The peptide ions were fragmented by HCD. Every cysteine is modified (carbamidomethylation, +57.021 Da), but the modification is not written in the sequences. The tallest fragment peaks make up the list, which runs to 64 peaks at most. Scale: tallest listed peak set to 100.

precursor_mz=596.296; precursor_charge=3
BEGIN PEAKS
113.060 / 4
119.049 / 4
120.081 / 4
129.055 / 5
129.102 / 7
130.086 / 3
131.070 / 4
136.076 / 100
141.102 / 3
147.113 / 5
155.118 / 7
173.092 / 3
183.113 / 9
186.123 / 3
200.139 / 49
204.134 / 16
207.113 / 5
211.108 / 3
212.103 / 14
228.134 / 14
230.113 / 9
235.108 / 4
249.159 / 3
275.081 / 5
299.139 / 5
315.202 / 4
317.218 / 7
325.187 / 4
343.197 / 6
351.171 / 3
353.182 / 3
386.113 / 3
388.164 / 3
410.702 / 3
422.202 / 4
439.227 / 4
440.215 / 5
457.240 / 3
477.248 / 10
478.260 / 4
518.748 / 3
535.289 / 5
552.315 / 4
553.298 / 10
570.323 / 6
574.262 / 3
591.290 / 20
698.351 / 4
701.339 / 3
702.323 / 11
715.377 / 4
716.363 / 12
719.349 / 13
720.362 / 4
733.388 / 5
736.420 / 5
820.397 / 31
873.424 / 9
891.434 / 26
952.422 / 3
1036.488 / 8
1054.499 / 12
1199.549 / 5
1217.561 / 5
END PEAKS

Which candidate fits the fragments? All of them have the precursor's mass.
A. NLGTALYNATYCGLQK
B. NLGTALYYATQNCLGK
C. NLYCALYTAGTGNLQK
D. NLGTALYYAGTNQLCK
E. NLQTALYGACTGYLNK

B, sequence NLGTALYYATQNCLGK. Compare the matched b and y ions: 8 for A, 16 for B, 2 for C, 11 for D and 4 for E.

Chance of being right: 0.99
Assigned peaks:
136.076 imm Y
200.139 a2
820.397 y7
891.434 y8
591.290 y5
204.134 y2
212.103 int TQ-H2O
228.134 b2
719.349 y6
1054.499 y9
716.363 b7-NH3
702.323 y6-NH3
553.298 b6-NH3
477.248 y4
230.113 int TQ
873.424 y8-H2O
1036.488 y9-H2O
129.102 y1-H2O
317.218 y3
343.197 int LGTA
570.323 b6
733.388 b7
147.113 y1
207.113 int YA-CO
1217.561 y10
440.215 b5-NH3
275.081 int NC
1199.549 y10-H2O
715.377 b7-H2O
439.227 b5-H2O
552.315 b6-H2O
235.108 int YA
701.339 y12^2
173.092 int TA
410.702 y7^2
130.086 y1-NH3
518.748 y9-H2O^2
388.164 int NCL
211.108 b2-NH3
457.240 b5
574.262 y5-NH3
186.123 y2-H2O